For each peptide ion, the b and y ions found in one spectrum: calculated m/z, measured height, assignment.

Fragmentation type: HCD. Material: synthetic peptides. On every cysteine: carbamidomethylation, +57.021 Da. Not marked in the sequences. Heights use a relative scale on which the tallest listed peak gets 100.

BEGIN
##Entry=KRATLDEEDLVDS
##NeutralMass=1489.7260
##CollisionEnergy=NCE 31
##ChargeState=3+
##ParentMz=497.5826
* 106.050 <37> = y1
* 221.077 <51> = y2
* 343.203 <4> = b6^2+
* 407.725 <4> = b7^2+
* 472.246 <8> = b8^2+
* 529.759 <100> = b9^2+
* 570.372 <4> = b5
* 586.301 <50> = b10^2+
* 635.836 <11> = b11^2+
* 685.399 <9> = b6
* 693.349 <10> = b12^2+
* 814.442 <4> = b7
* 943.484 <3> = b8
* 1058.511 <22> = b9
* 1171.595 <9> = b10
END

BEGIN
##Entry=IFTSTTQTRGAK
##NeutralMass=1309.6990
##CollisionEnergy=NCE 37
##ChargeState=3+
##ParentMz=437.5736
* 147.113 <21> = y1
* 218.150 <2> = y2
* 261.160 <16> = b2
* 275.171 <11> = y3
* 330.693 <3> = y6^2+
* 381.217 <25> = y7^2+
* 431.272 <11> = y4
* 431.741 <24> = y8^2+
* 449.239 <5> = b4
* 475.257 <30> = y9^2+
* 525.781 <24> = y10^2+
* 532.320 <48> = y5
* 599.315 <2> = y11^2+
* 660.379 <71> = y6
* 761.426 <100> = y7
* 862.474 <75> = y8
* 949.506 <63> = y9
* 1050.554 <12> = y10
END

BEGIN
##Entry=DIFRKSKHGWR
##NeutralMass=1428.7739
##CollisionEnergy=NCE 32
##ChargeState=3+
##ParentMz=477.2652
* 175.119 <100> = y1
* 229.118 <10> = b2
* 278.143 <94> = y4^2+
* 361.198 <7> = y2
* 418.220 <82> = y3
* 438.259 <18> = b7^2+
* 449.754 <5> = y7^2+
* 506.788 <21> = b8^2+
* 555.279 <52> = y4
* 601.339 <88> = y9^2+
* 660.383 <7> = b5
* 875.510 <26> = b7
END

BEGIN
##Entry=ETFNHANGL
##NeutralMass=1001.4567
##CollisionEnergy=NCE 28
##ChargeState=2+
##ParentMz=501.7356
* 132.102 <96> = y1
* 189.123 <100> = y2
* 231.098 <34> = b2
* 511.262 <22> = y5
* 625.305 <27> = y6
* 700.305 <28> = b6
* 772.374 <90> = y7
* 814.348 <24> = b7
* 871.369 <34> = b8
* 873.421 <16> = y8
END

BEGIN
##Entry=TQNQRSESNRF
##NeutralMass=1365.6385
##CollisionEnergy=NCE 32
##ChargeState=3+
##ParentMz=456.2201
* 166.086 <1> = y1
* 230.114 <9> = b2
* 436.230 <2> = y3
* 448.223 <7> = y7^2+
* 512.252 <13> = y8^2+
* 523.262 <14> = y4
* 569.273 <100> = y9^2+
* 633.303 <36> = y10^2+
* 652.305 <4> = y5
* 739.337 <11> = y6
END

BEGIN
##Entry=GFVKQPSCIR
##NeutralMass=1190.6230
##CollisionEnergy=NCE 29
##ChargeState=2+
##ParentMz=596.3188
* 175.119 <5> = y1
* 205.097 <22> = b2
* 288.203 <2> = y2
* 304.166 <10> = b3
* 432.261 <5> = b4
* 444.740 <16> = y7^2+
* 448.234 <1> = y3
* 494.274 <7> = y8^2+
* 535.266 <3> = y4
* 560.319 <21> = b5
* 567.808 <2> = y9^2+
* 632.318 <100> = y5
* 657.372 <1> = b6
* 760.377 <49> = y6
* 888.472 <25> = y7
* 987.540 <4> = y8
END

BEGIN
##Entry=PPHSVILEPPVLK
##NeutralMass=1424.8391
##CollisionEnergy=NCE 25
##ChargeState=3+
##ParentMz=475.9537
* 147.113 <2> = y1
* 259.640 <9> = b5^2+
* 260.197 <3> = y2
* 277.189 <31> = y5^2+
* 316.182 <17> = b6^2+
* 332.172 <1> = b3
* 372.724 <14> = b7^2+
* 398.252 <4> = y7^2+
* 419.204 <5> = b4
* 437.245 <20> = b8^2+
* 454.794 <2> = y8^2+
* 456.318 <11> = y4
* 485.771 <3> = b9^2+
* 518.272 <40> = b5
* 534.298 <1> = b10^2+
* 553.371 <100> = y5
* 583.832 <1> = b11^2+
* 631.356 <57> = b6
* 682.413 <28> = y6
* 744.440 <26> = b7
* 795.497 <28> = y7
* 873.483 <12> = b8
* 908.582 <5> = y8
END

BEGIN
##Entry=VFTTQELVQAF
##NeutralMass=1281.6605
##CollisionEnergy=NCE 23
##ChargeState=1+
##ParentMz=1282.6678
* 365.182 <2> = y3
* 577.298 <5> = b5
* 706.341 <23> = b6
* 819.425 <71> = b7
* 834.436 <4> = y7
* 918.493 <99> = b8
* 1036.531 <4> = y9
* 1046.552 <61> = b9
* 1117.589 <100> = b10
END

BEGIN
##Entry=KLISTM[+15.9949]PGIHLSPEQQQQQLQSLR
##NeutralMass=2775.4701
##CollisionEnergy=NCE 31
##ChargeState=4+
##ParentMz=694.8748
* 175.119 <46> = y1
* 242.186 <9> = b2
* 272.179 <17> = b5^2+
* 288.203 <12> = y2
* 355.270 <7> = b3
* 375.235 <67> = y3
* 503.294 <64> = y4
* 507.610 <8> = b14^3+
* 543.350 <6> = b5
* 547.805 <16> = b10^2+
* 604.347 <10> = b11^2+
* 616.378 <69> = y5
* 647.863 <71> = b12^2+
* 678.354 <10> = b18^3+
* 696.371 <21> = y18^3+
* 721.041 <7> = b19^3+
* 744.436 <77> = y6
* 760.911 <100> = b14^2+
* 824.940 <55> = b15^2+
* 830.432 <11> = b22^3+
* 872.495 <90> = y7
* 888.969 <40> = b16^2+
* 1000.553 <28> = y8
* 1094.603 <16> = b10
* 1128.612 <27> = y9
* 1294.719 <8> = b12
END

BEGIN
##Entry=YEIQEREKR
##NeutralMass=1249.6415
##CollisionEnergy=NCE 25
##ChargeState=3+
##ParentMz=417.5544
* 175.119 <4> = y1
* 293.113 <13> = b2
* 294.682 <2> = y4^2+
* 303.214 <5> = y2
* 359.204 <2> = y5^2+
* 410.203 <1> = b6^2+
* 423.233 <12> = y6^2+
* 432.257 <1> = y3
* 474.725 <1> = b7^2+
* 479.775 <100> = y7^2+
* 534.256 <1> = b4
* 538.772 <1> = b8^2+
* 544.296 <71> = y8^2+
* 588.358 <1> = y4
* 717.400 <1> = y5
* 948.442 <1> = b7
END

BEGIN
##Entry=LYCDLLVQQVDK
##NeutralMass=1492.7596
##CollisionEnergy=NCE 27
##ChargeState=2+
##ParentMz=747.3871
* 147.113 <9> = y1
* 262.140 <28> = y2
* 277.155 <48> = b2
* 361.208 <15> = y3
* 437.185 <25> = b3
* 471.785 <1> = y8^2+
* 489.267 <28> = y4
* 552.212 <33> = b4
* 609.313 <30> = y10^2+
* 617.325 <69> = y5
* 665.296 <26> = b5
* 690.845 <14> = y11^2+
* 716.394 <100> = y6
* 778.380 <15> = b6
* 829.478 <84> = y7
* 877.449 <8> = b7
* 942.562 <34> = y8
* 1005.507 <2> = b8
* 1057.589 <57> = y9
* 1133.566 <2> = b9
* 1217.620 <91> = y10
* 1232.634 <2> = b10
* 1347.661 <1> = b11
* 1380.683 <7> = y11
END

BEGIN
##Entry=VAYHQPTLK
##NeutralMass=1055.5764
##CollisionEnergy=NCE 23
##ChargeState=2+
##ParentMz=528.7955
* 147.113 <16> = y1
* 171.113 <18> = b2
* 260.197 <7> = y2
* 334.176 <6> = b3
* 362.211 <21> = y6^2+
* 399.201 <2> = b7^2+
* 443.743 <100> = y7^2+
* 455.743 <1> = b8^2+
* 458.297 <25> = y4
* 471.235 <15> = b4
* 479.261 <58> = y8^2+
* 586.356 <21> = y5
* 599.294 <22> = b5
* 723.415 <37> = y6
* 797.394 <7> = b7
* 886.478 <29> = y7
* 910.478 <18> = b8
* 957.515 <5> = y8
END

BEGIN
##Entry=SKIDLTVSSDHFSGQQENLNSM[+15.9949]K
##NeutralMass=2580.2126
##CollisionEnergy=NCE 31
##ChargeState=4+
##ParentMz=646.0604
* 147.113 <34> = y1
* 216.134 <53> = b2
* 294.148 <19> = y2
* 329.218 <13> = b3
* 329.692 <13> = b6^2+
* 381.180 <39> = y3
* 444.245 <19> = b4
* 495.223 <71> = y4
* 557.329 <28> = b5
* 608.307 <71> = y5
* 658.377 <76> = b6
* 665.836 <23> = b12^2+
* 696.340 <19> = b19^3+
* 709.352 <36> = b13^2+
* 722.350 <89> = y6
* 737.862 <44> = b14^2+
* 801.892 <100> = b15^2+
* 851.393 <42> = y7
* 865.921 <56> = b16^2+
* 930.442 <23> = b17^2+
* 979.451 <21> = y8
* 987.464 <16> = b18^2+
END

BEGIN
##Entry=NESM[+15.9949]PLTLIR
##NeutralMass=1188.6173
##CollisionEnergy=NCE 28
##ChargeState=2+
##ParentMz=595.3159
* 175.119 <5> = y1
* 244.093 <29> = b2
* 288.203 <3> = y2
* 331.125 <7> = b3
* 356.739 <7> = y6^2+
* 401.287 <6> = y3
* 430.257 <4> = y7^2+
* 473.773 <4> = y8^2+
* 478.160 <6> = b4
* 502.335 <9> = y4
* 538.294 <1> = y9^2+
* 575.213 <1> = b5
* 615.419 <3> = y5
* 688.297 <1> = b6
* 712.472 <100> = y6
* 789.345 <1> = b7
* 859.507 <13> = y7
* 902.429 <1> = b8
* 946.539 <30> = y8
* 1015.513 <1> = b9
* 1075.582 <1> = y9
END